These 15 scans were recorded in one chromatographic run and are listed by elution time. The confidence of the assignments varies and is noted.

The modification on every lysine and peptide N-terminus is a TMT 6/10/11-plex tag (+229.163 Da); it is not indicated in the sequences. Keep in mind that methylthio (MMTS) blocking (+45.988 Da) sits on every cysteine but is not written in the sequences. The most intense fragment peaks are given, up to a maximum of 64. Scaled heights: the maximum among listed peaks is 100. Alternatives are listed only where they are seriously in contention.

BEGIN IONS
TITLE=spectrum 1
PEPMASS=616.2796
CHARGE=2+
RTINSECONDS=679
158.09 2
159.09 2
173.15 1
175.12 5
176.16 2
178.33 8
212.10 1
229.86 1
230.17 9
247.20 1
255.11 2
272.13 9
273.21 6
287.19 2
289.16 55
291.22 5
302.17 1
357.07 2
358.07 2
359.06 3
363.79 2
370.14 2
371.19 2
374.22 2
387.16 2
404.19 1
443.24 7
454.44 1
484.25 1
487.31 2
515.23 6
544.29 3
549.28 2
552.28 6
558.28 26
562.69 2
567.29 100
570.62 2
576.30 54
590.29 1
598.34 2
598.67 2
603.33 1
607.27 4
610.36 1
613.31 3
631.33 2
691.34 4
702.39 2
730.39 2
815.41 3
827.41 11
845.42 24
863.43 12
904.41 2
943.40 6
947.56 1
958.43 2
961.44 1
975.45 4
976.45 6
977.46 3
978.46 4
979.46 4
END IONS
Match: GSS[Phospho]TSVDNR (prob. 0.95)
Taxon: Mus musculus
Stretches of unproven order: S5-V6
Ions assigned:
- y1-NH3, 158.09
- y1, 175.12
- whole tag, 230.17
- y2-NH3, 272.13
- b1, 287.19
- y2, 289.16
- b2, 374.22
- y3-NH3, 387.16
- y3, 404.19
- b3-H3PO4, 443.24
- b4-H3PO4, 544.29
- p-H3PO4++, 567.29
- y5, 590.29
- p-H2O++, 607.27
- b5-H3PO4, 631.33
- y6, 691.34
- b6-H3PO4, 730.39
- b7-H3PO4, 845.42
- b7, 943.40

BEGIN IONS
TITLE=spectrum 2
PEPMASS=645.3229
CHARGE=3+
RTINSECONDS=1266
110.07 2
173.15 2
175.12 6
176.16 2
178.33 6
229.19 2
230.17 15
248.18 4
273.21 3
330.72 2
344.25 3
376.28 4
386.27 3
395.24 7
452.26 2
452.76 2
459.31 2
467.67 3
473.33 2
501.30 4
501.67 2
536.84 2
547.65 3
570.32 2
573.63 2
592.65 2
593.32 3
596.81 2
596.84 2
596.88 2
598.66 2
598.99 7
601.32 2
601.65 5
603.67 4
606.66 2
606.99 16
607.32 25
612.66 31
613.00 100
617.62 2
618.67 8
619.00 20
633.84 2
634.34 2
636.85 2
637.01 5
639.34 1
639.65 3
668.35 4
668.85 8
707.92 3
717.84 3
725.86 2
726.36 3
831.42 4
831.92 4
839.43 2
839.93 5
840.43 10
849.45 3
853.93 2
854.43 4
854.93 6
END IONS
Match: RDS[Phospho]FSENEKQR (prob. 0.85); alternatively RDSFS[Phospho]ENEKQR (prob. 0.15)
Too few site-determining ions to place the modification firmly.
Stretches of unproven order: F4-E6, K9-Q10
Ions assigned under the best match:
- y1, 175.12
- whole tag, 230.17
- y3++, 330.72
- b1, 386.27
- y4++, 395.24
- y5++, 452.26
- b2, 501.30
- b3-H3PO4, 570.32
- p-H3PO4+++, 612.66
- y8++, 633.84
- y8++ isotope, 634.34
- p-NH3+++, 639.65
- y9-H3PO4++, 668.35
- y10-H3PO4++, 725.86
- y10-H3PO4++ isotope, 726.36

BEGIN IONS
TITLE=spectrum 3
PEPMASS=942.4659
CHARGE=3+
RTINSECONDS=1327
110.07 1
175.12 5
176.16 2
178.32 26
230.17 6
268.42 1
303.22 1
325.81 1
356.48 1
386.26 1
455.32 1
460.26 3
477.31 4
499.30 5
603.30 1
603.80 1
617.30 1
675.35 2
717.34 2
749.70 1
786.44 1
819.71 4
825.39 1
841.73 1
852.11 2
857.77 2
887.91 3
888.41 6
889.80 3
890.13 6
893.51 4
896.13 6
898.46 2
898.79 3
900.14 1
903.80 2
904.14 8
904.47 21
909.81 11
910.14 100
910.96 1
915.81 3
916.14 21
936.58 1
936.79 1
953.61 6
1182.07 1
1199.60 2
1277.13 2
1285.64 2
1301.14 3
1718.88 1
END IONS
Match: TEQSSGREEAESQGS[Phospho]PKPLNR (prob. 0.80); alternatively TEQSSGREEAES[Phospho]QGSPKPLNR (prob. 0.05)
Too few site-determining ions to place the modification firmly.
Taxon: Mus musculus
Ions assigned under the best match:
- y1, 175.12
- whole tag, 230.17
- a1, 303.22
- b2, 460.26
- y6++, 477.31
- y4, 499.30
- b9++, 617.30
- b4, 675.35
- b11++, 717.34
- b15-H3PO4++, 887.91
- p-H3PO4+++, 909.81
- y6-NH3, 936.58
- p-NH3+++, 936.79
- y6, 953.61

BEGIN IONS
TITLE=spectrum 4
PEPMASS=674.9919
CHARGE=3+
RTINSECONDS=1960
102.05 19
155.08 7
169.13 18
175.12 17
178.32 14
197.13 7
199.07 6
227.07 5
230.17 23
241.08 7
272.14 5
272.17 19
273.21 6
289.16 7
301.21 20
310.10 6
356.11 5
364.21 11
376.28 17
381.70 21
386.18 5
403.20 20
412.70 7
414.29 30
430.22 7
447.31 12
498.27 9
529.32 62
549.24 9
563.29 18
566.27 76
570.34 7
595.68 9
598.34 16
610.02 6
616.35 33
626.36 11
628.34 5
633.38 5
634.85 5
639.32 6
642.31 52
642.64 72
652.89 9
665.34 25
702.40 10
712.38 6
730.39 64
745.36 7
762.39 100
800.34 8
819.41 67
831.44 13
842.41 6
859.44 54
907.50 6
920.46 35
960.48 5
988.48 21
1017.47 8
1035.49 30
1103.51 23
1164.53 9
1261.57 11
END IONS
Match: AIDSNEEDTGPVYNNR (prob. 0.99)
Taxon: Mus musculus
Stretches of unproven order: none
Ions assigned:
- Imm-E, 102.05
- internal-GP, 155.08
- internal-PV-CO, 169.13
- y1, 175.12
- internal-PV, 197.13
- whole tag, 230.17
- y2-NH3, 272.14
- a1, 273.21
- y2, 289.16
- b1, 301.21
- y6++, 381.70
- y3-NH3, 386.18
- y3, 403.20
- b2, 414.29
- b3, 529.32
- y4-NH3, 549.24
- y4, 566.27
- b4-H2O, 598.34
- b4, 616.35
- y5, 665.34
- a5, 702.40
- b5-H2O, 712.38
- b5, 730.39
- y6-NH3, 745.36
- y6, 762.39
- y7, 819.41
- a6, 831.44
- b6-NH3, 842.41
- b6, 859.44
- y8, 920.46
- a7, 960.48
- b7, 988.48
- y9-H2O, 1017.47
- y9, 1035.49
- b8, 1103.51
- y10, 1164.53
- b10, 1261.57

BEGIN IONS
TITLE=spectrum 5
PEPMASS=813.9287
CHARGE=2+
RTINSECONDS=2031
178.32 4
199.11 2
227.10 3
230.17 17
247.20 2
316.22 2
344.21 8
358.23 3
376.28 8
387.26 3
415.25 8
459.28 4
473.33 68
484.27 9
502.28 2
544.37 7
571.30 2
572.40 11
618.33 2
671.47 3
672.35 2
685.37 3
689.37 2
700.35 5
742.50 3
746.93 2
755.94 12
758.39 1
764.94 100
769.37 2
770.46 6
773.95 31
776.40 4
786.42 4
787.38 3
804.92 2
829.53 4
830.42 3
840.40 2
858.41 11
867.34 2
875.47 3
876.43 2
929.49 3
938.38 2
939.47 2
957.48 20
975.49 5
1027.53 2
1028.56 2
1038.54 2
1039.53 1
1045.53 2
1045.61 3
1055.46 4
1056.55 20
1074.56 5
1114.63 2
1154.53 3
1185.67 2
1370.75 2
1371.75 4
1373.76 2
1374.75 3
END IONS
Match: NAS[Phospho]SESAVVPK (prob. 0.70); alternatively NASS[Phospho]ESAVVPK (prob. 0.30)
Too few site-determining ions to place the modification firmly.
Taxon: Mus musculus
Ions assigned under the best match:
- whole tag, 230.17
- a1, 316.22
- b1, 344.21
- y1, 376.28
- a2, 387.26
- b2, 415.25
- y2, 473.33
- b3-H3PO4, 484.27
- b4-H3PO4, 571.30
- y3, 572.40
- y4, 671.47
- b5-H3PO4, 700.35
- y5, 742.50
- p-H3PO4++, 764.94
- b6-H3PO4, 787.38
- p-H2O++, 804.92
- y6, 829.53
- b7-H3PO4, 858.41
- b6-H2O, 867.34
- b7-H2O, 938.38
- b8-H3PO4, 957.48
- y8, 1045.61
- b8, 1055.46
- b9-H3PO4, 1056.55
- y9-H3PO4, 1114.63
- b9, 1154.53
- y10-H3PO4, 1185.67

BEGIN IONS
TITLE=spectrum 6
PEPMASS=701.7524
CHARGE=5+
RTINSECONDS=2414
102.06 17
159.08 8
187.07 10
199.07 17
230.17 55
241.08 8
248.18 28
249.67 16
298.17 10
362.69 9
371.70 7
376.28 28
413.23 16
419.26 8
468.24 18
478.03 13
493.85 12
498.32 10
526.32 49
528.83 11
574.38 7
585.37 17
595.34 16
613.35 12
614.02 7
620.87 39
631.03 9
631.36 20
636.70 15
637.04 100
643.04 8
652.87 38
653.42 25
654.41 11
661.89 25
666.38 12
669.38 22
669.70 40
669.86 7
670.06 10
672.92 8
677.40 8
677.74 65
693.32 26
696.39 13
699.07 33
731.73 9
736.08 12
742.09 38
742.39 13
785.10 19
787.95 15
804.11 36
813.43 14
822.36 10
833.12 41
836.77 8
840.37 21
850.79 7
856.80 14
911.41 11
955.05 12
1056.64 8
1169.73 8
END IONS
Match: GGS[Phospho]ISEASGEES[Phospho]VPLGDRGSQEKPRK (prob. 0.35); alternatively GGS[Phospho]ISEAS[Phospho]GEESVPLGDRGSQEKPRK (prob. 0.30); alternatively GGS[Phospho]ISEASGEESVPLGDRGS[Phospho]QEKPRK (prob. 0.25)
Too few site-determining ions to place the modification firmly.
Taxon: Mus musculus
Ions assigned under the best match:
- Imm-E, 102.06
- whole tag, 230.17
- y1, 376.28
- b3-H3PO4, 413.23
- y4++, 493.85
- b4-H3PO4, 526.32
- b5-H3PO4, 613.35
- b5-H2O, 693.32
- b6-H3PO4, 742.39
- b7-H3PO4, 813.43
- b6-H2O, 822.36
- b6, 840.37
- b7, 911.41
- y13-NH3++, 955.05

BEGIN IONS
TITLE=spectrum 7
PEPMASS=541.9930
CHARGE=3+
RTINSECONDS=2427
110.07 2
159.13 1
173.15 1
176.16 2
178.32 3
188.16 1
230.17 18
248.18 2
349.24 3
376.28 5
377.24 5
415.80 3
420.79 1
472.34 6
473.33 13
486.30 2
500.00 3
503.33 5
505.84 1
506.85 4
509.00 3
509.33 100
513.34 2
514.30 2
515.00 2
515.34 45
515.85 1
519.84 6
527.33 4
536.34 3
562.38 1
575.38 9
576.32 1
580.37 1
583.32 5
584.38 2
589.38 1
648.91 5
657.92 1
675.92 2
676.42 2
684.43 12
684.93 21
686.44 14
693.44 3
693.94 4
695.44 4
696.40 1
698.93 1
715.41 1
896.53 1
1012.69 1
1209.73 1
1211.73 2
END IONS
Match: FHS[Phospho]LKPK (prob. 0.99)
Stretches of unproven order: none
Ions assigned:
- Imm-H, 110.07
- whole tag, 230.17
- a1, 349.24
- y1, 376.28
- b1, 377.24
- y3++, 415.80
- y4++, 472.34
- y2, 473.33
- a2, 486.30
- y5-H3PO4++, 506.85
- p-H3PO4+++, 509.33
- b2, 514.30
- b5-H3PO4++, 527.33
- y6-H3PO4++, 575.38
- b5++, 576.32
- b3-H3PO4, 583.32
- b4-H3PO4, 696.40
- y5-H3PO4, 1012.69

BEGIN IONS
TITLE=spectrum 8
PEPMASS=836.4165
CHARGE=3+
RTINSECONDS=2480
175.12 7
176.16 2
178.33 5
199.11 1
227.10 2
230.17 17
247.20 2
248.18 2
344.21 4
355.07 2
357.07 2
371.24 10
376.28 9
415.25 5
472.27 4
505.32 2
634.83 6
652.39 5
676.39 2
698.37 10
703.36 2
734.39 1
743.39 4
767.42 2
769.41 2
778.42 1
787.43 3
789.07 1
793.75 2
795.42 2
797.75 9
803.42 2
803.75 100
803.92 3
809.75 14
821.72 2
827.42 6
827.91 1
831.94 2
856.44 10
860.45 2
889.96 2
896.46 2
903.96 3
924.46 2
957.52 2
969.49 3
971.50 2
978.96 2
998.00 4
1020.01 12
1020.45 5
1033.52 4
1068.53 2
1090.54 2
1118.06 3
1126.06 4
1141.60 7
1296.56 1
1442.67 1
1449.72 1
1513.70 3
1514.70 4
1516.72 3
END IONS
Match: NAGPEPETSRPSPLGSYS[Phospho]PVR (prob. 0.85); alternatively another sequence or form (prob. 0.15)
Taxon: Mus musculus
Stretches of unproven order: P4-E5, T8-R10, P11-L14, Y17-S18, P19-V20
Ions assigned:
- y1, 175.12
- internal-PE-CO, 199.11
- internal-PE, 227.10
- whole tag, 230.17
- b1, 344.21
- y3, 371.24
- b2, 415.25
- b3, 472.27
- b10++, 634.83
- b5, 698.37
- y14-H3PO4++, 743.39
- b6, 795.42
- p-H3PO4+++, 803.75
- b14++, 831.94
- y16-H3PO4++, 856.44
- b15++, 860.45
- b16++, 903.96
- b7, 924.46
- y9-H3PO4, 957.52
- y18-H3PO4++, 969.49
- y19-H3PO4++, 998.00
- b18-H3PO4++, 1020.01
- y20-H3PO4++, 1033.52
- b19-H3PO4++, 1068.53
- b20-H3PO4++, 1118.06
- y11-H3PO4, 1141.60

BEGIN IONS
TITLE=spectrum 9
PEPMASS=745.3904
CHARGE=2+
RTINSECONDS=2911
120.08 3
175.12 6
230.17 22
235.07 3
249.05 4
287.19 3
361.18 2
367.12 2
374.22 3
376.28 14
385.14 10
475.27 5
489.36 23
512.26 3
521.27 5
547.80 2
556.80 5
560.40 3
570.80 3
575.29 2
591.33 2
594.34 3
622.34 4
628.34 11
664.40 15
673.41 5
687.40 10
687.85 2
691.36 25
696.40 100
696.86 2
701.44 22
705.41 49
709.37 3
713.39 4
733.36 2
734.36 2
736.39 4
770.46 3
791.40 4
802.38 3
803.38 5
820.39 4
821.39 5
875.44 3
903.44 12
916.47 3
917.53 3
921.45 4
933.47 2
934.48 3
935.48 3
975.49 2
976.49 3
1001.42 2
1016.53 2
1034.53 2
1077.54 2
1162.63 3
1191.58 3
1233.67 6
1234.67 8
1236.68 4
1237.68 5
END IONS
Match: GSTFS[Phospho]PDLK (prob. 0.99)
Stretches of unproven order: P6-D7
Ions assigned:
- Imm-F, 120.08
- whole tag, 230.17
- b1, 287.19
- b2, 374.22
- y1, 376.28
- b3, 475.27
- y2, 489.36
- a4, 594.34
- b4, 622.34
- b5-H3PO4, 691.36
- p-H3PO4++, 696.40
- y4, 701.44
- p-H2O++, 736.39
- y5-H3PO4, 770.46
- b7-H3PO4, 903.44
- y6-H3PO4, 917.53
- b7, 1001.42
- b8-H3PO4, 1016.53

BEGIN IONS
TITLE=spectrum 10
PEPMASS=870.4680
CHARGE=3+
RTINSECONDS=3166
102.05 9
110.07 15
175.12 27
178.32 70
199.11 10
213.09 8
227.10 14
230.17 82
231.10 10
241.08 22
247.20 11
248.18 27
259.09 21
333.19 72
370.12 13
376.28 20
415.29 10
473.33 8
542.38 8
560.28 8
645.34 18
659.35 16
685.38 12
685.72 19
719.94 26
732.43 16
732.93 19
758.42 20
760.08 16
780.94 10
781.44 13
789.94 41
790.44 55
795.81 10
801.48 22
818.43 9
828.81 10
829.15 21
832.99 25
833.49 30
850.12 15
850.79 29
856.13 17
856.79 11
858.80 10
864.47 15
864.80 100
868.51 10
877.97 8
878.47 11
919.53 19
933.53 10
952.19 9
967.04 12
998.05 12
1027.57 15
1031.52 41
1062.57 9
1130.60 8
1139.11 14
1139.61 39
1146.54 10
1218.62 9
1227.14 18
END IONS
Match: GTQEITGDDRFELIKDGTR (prob. 0.90)
Taxon: Mus musculus
Stretches of unproven order: G1-E4, T6-D8, R10-D16, G17-T18
Ions assigned:
- Imm-E, 102.05
- y1, 175.12
- whole tag, 230.17
- y3, 333.19
- b4, 645.34
- y10++, 732.43
- y10++ isotope, 732.93
- b5, 758.42
- y11-H2O++, 780.94
- y11-NH3++, 781.44
- y11++, 789.94
- y11++ isotope, 790.44
- p-H2O+++, 864.47
- p-NH3+++, 864.80
- b8, 1031.52
- b16-NH3++, 1130.60
- b16++, 1139.11
- b9, 1146.54

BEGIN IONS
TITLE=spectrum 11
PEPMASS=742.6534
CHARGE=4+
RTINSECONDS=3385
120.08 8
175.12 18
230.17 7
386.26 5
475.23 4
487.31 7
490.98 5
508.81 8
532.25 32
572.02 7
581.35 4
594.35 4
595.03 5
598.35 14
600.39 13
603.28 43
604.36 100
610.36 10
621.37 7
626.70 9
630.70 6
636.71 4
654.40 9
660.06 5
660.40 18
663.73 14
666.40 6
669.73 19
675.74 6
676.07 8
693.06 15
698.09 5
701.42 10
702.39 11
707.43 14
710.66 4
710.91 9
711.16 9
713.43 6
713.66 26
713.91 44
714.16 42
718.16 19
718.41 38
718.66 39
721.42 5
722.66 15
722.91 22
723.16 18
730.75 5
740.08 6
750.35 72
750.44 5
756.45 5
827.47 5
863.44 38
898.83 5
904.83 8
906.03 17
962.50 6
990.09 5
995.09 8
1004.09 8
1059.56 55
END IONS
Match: GVTIPYRPKPSSS[Phospho]PVIFAGGQDR (prob. 0.65); alternatively GVTIPYRPKPSS[Phospho]SPVIFAGGQDR (prob. 0.15); alternatively GVTIPYRPKPS[Phospho]SSPVIFAGGQDR (prob. 0.15)
Too few site-determining ions to place the modification firmly.
Taxon: Mus musculus
Ions assigned under the best match:
- Imm-F, 120.08
- y1, 175.12
- whole tag, 230.17
- b2, 386.26
- y4, 475.23
- b3, 487.31
- b9+++, 490.98
- b7++, 508.81
- y5, 532.25
- b12+++, 581.35
- b4, 600.39
- y6, 603.28
- b15+++, 702.39
- p-H3PO4++++, 718.16
- p-H3PO4++++ isotope, 718.41
- p-H3PO4++++ 2nd isotope, 718.66
- b16+++, 740.08
- y7, 750.35
- y8, 863.44
- b13-H3PO4++, 906.03
- y9, 962.50
- b15-H3PO4++, 1004.09
- y10, 1059.56

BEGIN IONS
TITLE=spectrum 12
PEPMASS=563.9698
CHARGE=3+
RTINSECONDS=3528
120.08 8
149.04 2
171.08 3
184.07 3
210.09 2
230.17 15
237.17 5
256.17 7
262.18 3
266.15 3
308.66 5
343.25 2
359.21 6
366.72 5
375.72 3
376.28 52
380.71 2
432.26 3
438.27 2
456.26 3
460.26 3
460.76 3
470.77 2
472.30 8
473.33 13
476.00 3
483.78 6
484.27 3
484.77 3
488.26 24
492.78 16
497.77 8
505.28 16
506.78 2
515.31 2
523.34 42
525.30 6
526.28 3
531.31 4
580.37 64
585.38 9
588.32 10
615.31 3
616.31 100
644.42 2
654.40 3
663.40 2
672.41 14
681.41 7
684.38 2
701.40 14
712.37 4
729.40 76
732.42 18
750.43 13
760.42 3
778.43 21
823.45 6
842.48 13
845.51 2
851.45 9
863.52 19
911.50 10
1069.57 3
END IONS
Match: EEQLLS[Phospho]TGFK (prob. 0.99)
Taxon: Mus musculus
Stretches of unproven order: none
Ions assigned:
- Imm-F, 120.08
- whole tag, 230.17
- y2++, 262.18
- b1, 359.21
- y5-H3PO4++, 375.72
- y1, 376.28
- y6-H3PO4++, 432.26
- a2, 460.26
- b2, 488.26
- y2, 523.34
- p-H3PO4+++, 531.31
- y3, 580.37
- a3, 588.32
- b3, 616.31
- y4-H2O, 663.40
- y4, 681.41
- a4, 701.40
- b4-NH3, 712.37
- b4, 729.40
- y5-H3PO4, 750.43
- b5, 842.48
- y6-H3PO4, 863.52
- b6-H3PO4, 911.50
- b8-H3PO4, 1069.57

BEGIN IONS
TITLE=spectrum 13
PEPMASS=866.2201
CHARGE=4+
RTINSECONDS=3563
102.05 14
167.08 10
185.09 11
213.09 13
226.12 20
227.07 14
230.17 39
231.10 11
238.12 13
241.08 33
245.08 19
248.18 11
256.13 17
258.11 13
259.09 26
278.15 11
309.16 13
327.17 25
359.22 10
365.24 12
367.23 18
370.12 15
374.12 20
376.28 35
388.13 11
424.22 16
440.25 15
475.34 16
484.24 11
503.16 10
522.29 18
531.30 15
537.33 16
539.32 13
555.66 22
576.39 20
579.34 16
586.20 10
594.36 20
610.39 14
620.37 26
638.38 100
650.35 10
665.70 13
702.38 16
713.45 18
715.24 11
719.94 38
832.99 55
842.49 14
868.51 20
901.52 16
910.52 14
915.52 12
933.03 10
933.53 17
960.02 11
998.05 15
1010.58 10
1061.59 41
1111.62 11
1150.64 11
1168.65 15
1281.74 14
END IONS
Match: HLGTPPTQPSAVEPQTLVLGTS[Phospho]VEHTVK (prob. 0.90); alternatively HLGTPPTQPSAVEPQTLVLGT[Phospho]SVEHTVK (prob. 0.10)
Too few site-determining ions to place the modification firmly.
Taxon: Mus musculus
Stretches of unproven order: L2-G3, P5-T7, P9-V23
Ions assigned under the best match:
- Imm-E, 102.05
- whole tag, 230.17
- internal-GTP-H2O, 238.12
- internal-GTP, 256.13
- internal-PTQ-H2O, 309.16
- internal-PTQ, 327.17
- b5-H2O++, 359.22
- b1, 367.23
- y1, 376.28
- internal-PPTQ, 424.22
- internal-PQTL, 440.25
- y2, 475.34
- internal-PSAVE, 484.24
- b8-H2O++, 522.29
- b8++, 531.30
- b3, 537.33
- internal-PQTLV, 539.32
- y3, 576.39
- a4, 610.39
- b4-H2O, 620.37
- b4, 638.38
- b11-NH3++, 650.35
- y4, 713.45
- y5, 842.49
- y15-H3PO4++, 910.52
- b7-H2O, 915.52
- b7, 933.53
- y7-H3PO4, 1010.58
- b8, 1061.59
- y8-H3PO4, 1111.62
- y9-H3PO4, 1168.65
- y10-H3PO4, 1281.74

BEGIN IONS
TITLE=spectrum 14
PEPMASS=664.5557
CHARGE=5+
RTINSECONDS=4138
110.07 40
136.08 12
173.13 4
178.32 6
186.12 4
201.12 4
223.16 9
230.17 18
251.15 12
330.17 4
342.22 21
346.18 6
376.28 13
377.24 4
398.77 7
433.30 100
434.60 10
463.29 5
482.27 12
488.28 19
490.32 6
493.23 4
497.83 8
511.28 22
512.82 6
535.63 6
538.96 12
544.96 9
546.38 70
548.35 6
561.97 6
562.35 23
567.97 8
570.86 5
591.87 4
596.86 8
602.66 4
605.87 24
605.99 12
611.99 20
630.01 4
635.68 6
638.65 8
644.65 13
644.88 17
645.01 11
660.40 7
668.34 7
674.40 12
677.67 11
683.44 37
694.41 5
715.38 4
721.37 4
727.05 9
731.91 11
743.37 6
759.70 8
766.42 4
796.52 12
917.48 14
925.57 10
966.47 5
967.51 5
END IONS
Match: FIFKESHDS[Phospho]TSNVYTVELHIGK (prob. 0.80); alternatively FIFKESHDSTS[Phospho]NVYTVELHIGK (prob. 0.10); alternatively FIFKESHDST[Phospho]SNVYTVELHIGK (prob. 0.05)
Too few site-determining ions to place the modification firmly.
Taxon: Mus musculus
Ions assigned under the best match:
- Imm-H, 110.07
- Imm-Y, 136.08
- internal-TV-CO, 173.13
- internal-TV, 201.12
- internal-LH-CO, 223.16
- whole tag, 230.17
- internal-LH, 251.15
- internal-TVE, 330.17
- y4++, 342.22
- y1, 376.28
- b1, 377.24
- y5++, 398.77
- y2, 433.30
- y6++, 463.29
- b8+++, 488.28
- b2, 490.32
- internal-YTVE, 493.23
- b4++, 497.83
- y7++, 512.82
- y3, 546.38
- b5++, 562.35
- b6-H2O++, 596.86
- b6++, 605.87
- b12+++, 644.65
- y9++, 644.88
- b7++, 674.40
- b13+++, 677.67
- y4, 683.44
- y10++, 694.41
- b8++, 731.91
- b9-H3PO4++, 766.42
- y5, 796.52
- b12-H3PO4++, 917.48
- y6, 925.57
- b12++, 966.47

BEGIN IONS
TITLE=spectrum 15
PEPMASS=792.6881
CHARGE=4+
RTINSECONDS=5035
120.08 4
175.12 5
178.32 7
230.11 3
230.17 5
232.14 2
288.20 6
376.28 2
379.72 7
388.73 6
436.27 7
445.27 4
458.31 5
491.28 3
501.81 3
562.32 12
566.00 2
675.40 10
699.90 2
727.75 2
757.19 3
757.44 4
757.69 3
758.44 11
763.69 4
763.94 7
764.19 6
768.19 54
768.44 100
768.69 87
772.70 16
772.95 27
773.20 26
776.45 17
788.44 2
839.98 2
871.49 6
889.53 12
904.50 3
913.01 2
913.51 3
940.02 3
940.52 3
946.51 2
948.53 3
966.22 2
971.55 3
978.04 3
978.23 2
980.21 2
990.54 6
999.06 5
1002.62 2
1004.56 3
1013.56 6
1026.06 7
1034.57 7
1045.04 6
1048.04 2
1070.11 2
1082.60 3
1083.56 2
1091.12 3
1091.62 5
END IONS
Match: GGFALTLLATAEAARPQGLFTRGT[Phospho]LLGR (prob. 0.50); alternatively GGFALTLLATAEAARPQGLFT[Phospho]RGTLLGR (prob. 0.45)
Too few site-determining ions to place the modification firmly.
Taxon: Mus musculus
Ions assigned under the best match:
- Imm-F, 120.08
- y1, 175.12
- whole tag, 230.17
- y2, 232.14
- y4, 458.31
- b3, 491.28
- b4, 562.32
- b5, 675.40
- b6-H2O, 758.44
- p-H3PO4++++, 768.19
- p-H3PO4++++ isotope, 768.44
- p-H3PO4++++ 2nd isotope, 768.69
- b6, 776.45
- p-NH3++++, 788.44
- b7, 889.53
- y17-H3PO4++, 913.01
- y17-H3PO4++ isotope, 913.51
- y18-H3PO4++, 948.53
- b18++, 978.04
- y19-H3PO4++, 999.06
- b8, 1002.62
- y19++, 1048.04
- y20++, 1083.56
- y21-H3PO4++, 1091.12
- y21-H3PO4++ isotope, 1091.62

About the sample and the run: This sample is of Mus musculus origin. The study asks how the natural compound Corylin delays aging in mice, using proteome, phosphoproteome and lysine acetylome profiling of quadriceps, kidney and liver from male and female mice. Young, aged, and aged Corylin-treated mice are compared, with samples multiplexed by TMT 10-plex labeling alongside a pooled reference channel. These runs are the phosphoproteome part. Protease: trypsin. MS instrument: Orbitrap Fusion Lumos.